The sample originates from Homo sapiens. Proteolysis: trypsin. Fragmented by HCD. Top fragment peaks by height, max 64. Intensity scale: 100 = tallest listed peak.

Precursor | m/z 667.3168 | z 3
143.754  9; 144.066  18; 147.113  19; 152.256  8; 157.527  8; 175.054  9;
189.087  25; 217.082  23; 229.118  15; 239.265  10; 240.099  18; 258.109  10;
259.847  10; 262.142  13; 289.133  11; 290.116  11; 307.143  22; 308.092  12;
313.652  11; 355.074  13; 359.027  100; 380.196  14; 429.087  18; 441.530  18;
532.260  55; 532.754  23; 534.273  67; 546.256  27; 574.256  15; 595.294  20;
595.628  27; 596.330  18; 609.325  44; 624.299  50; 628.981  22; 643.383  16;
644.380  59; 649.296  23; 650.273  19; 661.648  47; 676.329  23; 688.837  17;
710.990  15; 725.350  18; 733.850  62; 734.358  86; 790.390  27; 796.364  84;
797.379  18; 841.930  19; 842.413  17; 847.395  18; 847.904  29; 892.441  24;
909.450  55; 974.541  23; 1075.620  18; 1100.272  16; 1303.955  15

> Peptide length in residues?
The peptide has 16 residues.

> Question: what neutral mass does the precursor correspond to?
From (m/z − 1.00728) × 3 we get 1998.929 Da.

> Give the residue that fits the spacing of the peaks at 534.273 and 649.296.
Spacing 115.023 -> aspartate (D), residue mass 115.027.

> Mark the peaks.
y1 at 147.11, a2 at 189.09, b2 at 217.08, int(DL) at 229.12, y2-H2O at 289.13, y2-NH3 at 290.12, y2 at 307.14, y4 at 534.27, b9++ at 546.26, y14+++ at 595.29, y14+++ isotope at 595.63, y15+++ at 628.98, y5 at 649.30, parent-NH3+++ at 661.65, b11++ at 676.33, y11-H2O++ at 725.35, b12++ at 733.85, y11++ at 734.36, b13++ at 790.39, y6 at 796.36, b14++ at 847.40, b14++ isotope at 847.90, y14++ at 892.44, y7 at 909.45

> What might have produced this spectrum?
DTTSQHRQHLFDLNC[+57.0215]K (0.99)